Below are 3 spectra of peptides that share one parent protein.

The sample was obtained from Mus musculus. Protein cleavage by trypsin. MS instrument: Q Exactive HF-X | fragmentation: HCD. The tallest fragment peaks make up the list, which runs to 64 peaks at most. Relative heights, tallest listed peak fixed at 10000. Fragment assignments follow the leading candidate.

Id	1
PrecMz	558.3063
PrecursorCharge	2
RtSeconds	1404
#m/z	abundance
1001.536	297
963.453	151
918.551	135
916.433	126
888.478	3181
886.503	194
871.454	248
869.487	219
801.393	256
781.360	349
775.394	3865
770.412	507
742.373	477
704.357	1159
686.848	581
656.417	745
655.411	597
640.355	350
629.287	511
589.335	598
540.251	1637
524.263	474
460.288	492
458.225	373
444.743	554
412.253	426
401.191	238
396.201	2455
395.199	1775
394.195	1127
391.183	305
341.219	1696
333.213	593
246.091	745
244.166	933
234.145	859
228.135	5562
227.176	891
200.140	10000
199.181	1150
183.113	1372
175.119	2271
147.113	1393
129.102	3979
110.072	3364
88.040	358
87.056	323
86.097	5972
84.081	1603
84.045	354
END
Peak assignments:
y1 147.113
y4 460.288
y5 589.335
y6 704.357
y7 775.394
y8 888.478
y8^2 444.743
b2 228.135
b3 341.219
b4 412.253
y1-H2O 129.102
y8-NH3 871.454
a1 87.056
a2 200.140
int. LI-CO 199.181
int. LI 227.176
imm E-H2O 84.045
imm K-NH3 84.081
imm L/I 86.097
imm D 88.040
Top hit: NLIADENKAK
Confidence in the match: 99%
Also possible: none found

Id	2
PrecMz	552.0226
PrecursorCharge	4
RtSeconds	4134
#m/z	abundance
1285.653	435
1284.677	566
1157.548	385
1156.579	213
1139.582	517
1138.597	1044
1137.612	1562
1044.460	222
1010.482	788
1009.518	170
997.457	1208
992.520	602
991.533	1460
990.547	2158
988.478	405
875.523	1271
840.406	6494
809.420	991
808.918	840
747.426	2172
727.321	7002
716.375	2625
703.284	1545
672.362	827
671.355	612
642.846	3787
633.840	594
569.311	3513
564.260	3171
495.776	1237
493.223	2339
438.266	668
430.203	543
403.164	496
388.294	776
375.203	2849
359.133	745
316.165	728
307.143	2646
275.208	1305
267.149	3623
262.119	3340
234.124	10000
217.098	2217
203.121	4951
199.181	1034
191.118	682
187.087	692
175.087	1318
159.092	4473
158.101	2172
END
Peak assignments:
y2 275.208
y3 388.294
y6 747.426
y7 875.523
y7^2 438.266
y8 990.547
y8^2 495.776
y9 1137.612
y9^2 569.311
y10 1284.677
y10^2 642.846
y11^2 716.375
y13^2 808.918
b4 403.164
b6 703.284
y10-H2O^2 633.840
a2 203.121
int. DGW 359.133
imm W 159.092
y13^2+i 809.420
Top hit: MVDGWNAFFFDKTEELKK
Confidence in the match: 99%
Also possible: none found
Likely co-fragmented peptide: NFLYAWCGK/2 at m/z 551.26, with b2 262.119, y3 307.143, b3 375.203, y4 493.223, y5 564.260, y6 727.321, y7 840.406

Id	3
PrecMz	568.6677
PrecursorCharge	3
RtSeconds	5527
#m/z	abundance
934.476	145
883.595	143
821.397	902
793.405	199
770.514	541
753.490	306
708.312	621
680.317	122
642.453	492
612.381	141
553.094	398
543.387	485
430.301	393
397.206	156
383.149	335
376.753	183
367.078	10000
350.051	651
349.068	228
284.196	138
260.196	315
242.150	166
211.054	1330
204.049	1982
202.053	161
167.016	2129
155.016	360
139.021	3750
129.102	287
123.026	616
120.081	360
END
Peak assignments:
y2 260.196
y4 430.301
y5 543.387
y6 642.453
y7 770.514
y8 883.595
b3 383.149
b6 708.312
b7 821.397
b8 934.476
y1-H2O 129.102
y7-NH3 753.490
a6 680.317
a7 793.405
Top hit: MNHPDLLIQVLGILK
Confidence in the match: 99%
Also possible: none found

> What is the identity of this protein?
Terminal uridylyltransferase 4 (Tut4, B2RX14).